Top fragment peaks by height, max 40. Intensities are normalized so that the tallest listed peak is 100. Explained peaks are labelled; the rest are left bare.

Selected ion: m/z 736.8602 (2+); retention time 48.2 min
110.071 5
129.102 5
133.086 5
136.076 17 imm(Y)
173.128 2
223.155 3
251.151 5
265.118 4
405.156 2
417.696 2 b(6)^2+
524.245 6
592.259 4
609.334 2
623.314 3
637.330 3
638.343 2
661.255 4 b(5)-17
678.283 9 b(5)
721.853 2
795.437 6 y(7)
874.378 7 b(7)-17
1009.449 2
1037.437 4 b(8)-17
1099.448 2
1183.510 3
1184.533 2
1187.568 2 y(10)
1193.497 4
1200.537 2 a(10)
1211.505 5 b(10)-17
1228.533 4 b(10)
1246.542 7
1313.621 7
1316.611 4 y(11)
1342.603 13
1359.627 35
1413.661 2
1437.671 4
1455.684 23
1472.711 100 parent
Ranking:
- RENYDRGYSSLL, good, 90%
Modified residues: none
Chemical formula: C63H97N19O22
Precursor error: +0.2 ppm
Explained intensity: 51%
Bond coverage: 5 of 11
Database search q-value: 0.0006
Organism: Homo sapiens
Stretches of unproven order: N3-D5, G7-S10

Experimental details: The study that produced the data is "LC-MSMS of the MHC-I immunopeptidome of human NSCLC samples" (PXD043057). The sample was obtained from Homo sapiens. Conditions of this sample: material: lung tumor tissue; clinical group: non-small cell lung carcinoma; extract: MHC class I immunoprecipitation (W6/32), eluted peptides. The peptides were measured without protease digestion. Acquisition instrument: orbitrap.